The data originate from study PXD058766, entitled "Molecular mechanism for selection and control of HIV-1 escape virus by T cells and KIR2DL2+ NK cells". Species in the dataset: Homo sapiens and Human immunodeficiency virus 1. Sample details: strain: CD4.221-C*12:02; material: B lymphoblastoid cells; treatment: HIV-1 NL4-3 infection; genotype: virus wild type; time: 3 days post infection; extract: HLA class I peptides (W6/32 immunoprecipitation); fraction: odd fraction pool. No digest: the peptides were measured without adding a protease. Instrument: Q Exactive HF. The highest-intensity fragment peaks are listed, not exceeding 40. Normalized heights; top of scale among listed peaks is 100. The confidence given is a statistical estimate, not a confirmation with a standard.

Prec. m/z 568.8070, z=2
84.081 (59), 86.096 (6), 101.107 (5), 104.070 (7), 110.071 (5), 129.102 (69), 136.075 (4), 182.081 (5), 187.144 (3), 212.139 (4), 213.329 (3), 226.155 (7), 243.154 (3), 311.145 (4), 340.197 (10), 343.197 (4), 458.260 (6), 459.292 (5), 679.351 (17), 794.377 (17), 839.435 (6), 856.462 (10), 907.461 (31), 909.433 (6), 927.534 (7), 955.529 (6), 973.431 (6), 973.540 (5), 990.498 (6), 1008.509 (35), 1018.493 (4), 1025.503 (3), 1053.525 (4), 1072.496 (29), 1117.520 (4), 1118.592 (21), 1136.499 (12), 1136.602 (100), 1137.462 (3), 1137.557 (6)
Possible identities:
1) KTIDNQRVY, 0.99
Mods: none
Calculated monoisotopic mass: 1135.5986 Da
Mass error: +0.8 ppm
Matched intensity: 59%
Source protein: Ribosome production factor 1 (RPF1, Q9H9Y2)
Assigned peaks: 182.081 y1, 679.351 y5, 794.377 y6, 907.461 y7, 1008.509 y8, 458.260 b4, 856.462 b7, 955.529 b8, 990.498 y8-H2O, 212.139 b2-H2O, 839.435 b7-NH3, 101.107 a1, 927.534 a8, 1136.602 prec, 84.081 Imm-K-NH3, 86.096 Imm-L/I, 136.075 Imm-Y